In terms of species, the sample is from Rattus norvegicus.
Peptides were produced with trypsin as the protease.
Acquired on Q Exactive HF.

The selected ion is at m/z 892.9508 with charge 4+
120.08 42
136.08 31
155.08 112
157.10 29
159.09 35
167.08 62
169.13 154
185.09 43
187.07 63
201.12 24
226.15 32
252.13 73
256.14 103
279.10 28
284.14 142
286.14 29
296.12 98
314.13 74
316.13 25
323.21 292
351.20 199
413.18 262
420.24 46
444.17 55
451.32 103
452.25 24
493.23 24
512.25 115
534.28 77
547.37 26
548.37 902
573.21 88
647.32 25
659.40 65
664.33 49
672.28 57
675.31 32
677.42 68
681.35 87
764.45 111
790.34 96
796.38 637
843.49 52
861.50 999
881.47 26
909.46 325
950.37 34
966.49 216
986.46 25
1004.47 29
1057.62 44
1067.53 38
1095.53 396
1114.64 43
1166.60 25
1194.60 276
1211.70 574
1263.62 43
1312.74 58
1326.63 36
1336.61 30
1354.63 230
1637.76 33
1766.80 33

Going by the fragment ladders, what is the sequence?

The precursor appears at m/z 892.9508 with charge 4+; its neutral mass is 3567.774 Da.

From the C-terminus, the y series, with water plus one proton (19.018) as its origin:
y1 451.32: +432.30 = K(+304.21)
y2 548.37: +97.05 = P
y3 677.42: +129.05 = E
y4 764.45: +87.03 = S
y5 861.50: +97.05 = P
y7 1057.62: +196.12 = a gap consistent with P + V
y8 1114.64: +57.02 = G
y9 1211.70: +97.06 = P
y10 1312.74: +101.04 = T
Gap from the last y ion to MH+: 2256.04 = a stretch that the mass alone does not identify

The b series is read from the N-terminus and starts from a proton (1.007):
b1 420.24: +419.23 = D with the terminal +304.21
b2 534.28: +114.04 = N
b3 681.35: +147.07 = F
b4 796.38: +115.03 = D
b5 909.46: +113.08 = L/I
b6 966.49: +57.03 = G
b7 1095.53: +129.04 = E
b8 1194.60: +99.07 = V
b9 1354.63: +160.03 = C(+57.02)
b11 1637.76: +283.13 = a gap consistent with P + W
b12 1766.80: +129.04 = E

The complement of y 1312.74 lies 490.25 from b 1766.80: a stretch that the mass alone does not identify

From these steps alone: (+304.21)-DNFDLGEVC(+57.02)(283.13 Da)E(490.25 Da)TPG(196.12 Da)PSEPK(+304.21). Read L as L or I.

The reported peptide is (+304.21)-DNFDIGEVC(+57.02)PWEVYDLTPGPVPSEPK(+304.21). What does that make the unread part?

PW weighs 283.132, for the gap of 283.13.
VYDL weighs 490.243, for the gap of 490.25.
PV weighs 196.121, for the gap of 196.12.
Whole peptide: calculated 3567.773 Da, measured 3567.774.

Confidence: 0.99
Fragment annotation: 120.08: imm. F; 136.08: imm. Y; 155.08: internal PG; 157.10: internal PS-CO; 159.09: imm. W; 167.08: internal PS-H2O; 185.09: internal PS; 187.07: internal GE; 252.13: internal PGP; 256.14: internal PW-CO; 279.10: internal YD; 284.14: internal PW; 286.14: internal DIG; 296.12: internal PSE-H2O; 314.13: internal PSE; 316.13: internal WE; 351.20: internal PGPV; 413.18: internal PWE; 420.24: b(1); 444.17: internal C(+57.02)PW; 451.32: y(1); 493.23: internal YDLT; 512.25: internal PWEV; 534.28: b(2); 548.37: y(2); 573.21: internal C(+57.02)PWE; 659.40: y(3)-H2O; 664.33: b(3)-NH3; 675.31: internal PWEVY; 677.42: y(3); 681.35: b(3); 764.45: y(4); 790.34: internal PWEVYD; 796.38: b(4); 843.49: y(5)-H2O; 861.50: y(5); 881.47: a(5); 909.46: b(5); 966.49: b(6); 1057.62: y(7); 1067.53: a(7); 1095.53: b(7); 1114.64: y(8); 1166.60: a(8); 1194.60: b(8); 1211.70: y(9); 1312.74: y(10); 1326.63: a(9); 1336.61: b(9)-H2O; 1354.63: b(9); 1637.76: b(11); 1766.80: b(12)